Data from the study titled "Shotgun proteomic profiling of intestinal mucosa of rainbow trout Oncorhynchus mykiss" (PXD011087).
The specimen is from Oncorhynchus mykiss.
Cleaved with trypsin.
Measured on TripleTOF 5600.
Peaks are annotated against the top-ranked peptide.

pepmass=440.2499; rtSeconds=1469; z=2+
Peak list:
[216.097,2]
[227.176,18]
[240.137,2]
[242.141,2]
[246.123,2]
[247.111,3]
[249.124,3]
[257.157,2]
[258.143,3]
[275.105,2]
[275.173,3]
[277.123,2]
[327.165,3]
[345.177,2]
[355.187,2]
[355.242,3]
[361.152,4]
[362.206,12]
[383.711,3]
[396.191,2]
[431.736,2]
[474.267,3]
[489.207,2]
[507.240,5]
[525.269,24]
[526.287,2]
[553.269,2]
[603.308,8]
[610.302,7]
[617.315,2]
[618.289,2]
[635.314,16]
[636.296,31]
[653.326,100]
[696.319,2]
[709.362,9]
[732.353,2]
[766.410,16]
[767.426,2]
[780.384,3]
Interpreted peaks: y2 275.17 | y3 362.21 | y4 525.27 | y5 653.33 | y5(2+) 327.17 | y6 766.41 | y6(2+) 383.71 | b2 227.18 | y2-17 258.14 | y3-17 345.18 | y5-18 635.31 | y5-17 636.30 | precursor-17(2+) 431.74 | SQ internal 216.10
Top candidate: LIQYSQK (prob. 0.65); or LLQYSQK (prob. 0.35)